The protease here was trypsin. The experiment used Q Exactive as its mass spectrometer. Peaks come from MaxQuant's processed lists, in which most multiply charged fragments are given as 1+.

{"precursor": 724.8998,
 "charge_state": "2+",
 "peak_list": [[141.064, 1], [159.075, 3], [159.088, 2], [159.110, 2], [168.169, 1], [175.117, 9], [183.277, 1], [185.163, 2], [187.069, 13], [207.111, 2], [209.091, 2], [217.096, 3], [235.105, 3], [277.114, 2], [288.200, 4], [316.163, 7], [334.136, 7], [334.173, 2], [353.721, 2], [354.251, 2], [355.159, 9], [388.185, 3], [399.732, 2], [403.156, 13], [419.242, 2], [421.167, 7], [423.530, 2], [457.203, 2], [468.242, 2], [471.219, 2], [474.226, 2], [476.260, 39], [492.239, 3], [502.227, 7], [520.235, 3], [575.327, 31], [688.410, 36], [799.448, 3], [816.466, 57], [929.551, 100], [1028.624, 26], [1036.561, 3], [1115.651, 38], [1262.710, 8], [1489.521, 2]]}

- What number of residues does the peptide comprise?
  Residue count: 13.

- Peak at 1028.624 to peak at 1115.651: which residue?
  That is a gap of 87.027, so it matches serine (S) (residue mass 87.032).

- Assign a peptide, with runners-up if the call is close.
  - GEFSVLQLVGMLR (confidence 0.99)

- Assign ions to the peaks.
  y1 175.117, y2 288.200, y3 419.242, y4 476.260, y5 575.327, y6 688.410, y7 816.466, y8 929.551, y9 1028.624, y10 1115.651, y11 1262.710, b2 187.069, b3 334.136, b4 421.167, b5 520.235, y7-NH3 799.448, b4-H2O 403.156, b5-H2O 502.227, a2 159.075, a5 492.239, int FS-CO 207.111, int FS-H2O 217.096, int FS 235.105, int EF 277.114, int FSV-H2O 316.163, int FSV 334.173

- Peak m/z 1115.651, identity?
  The ion y10 gives the peak at m/z 1115.651; it corresponds to the last 10 residues (SVLQLVGMLR), charge 1+.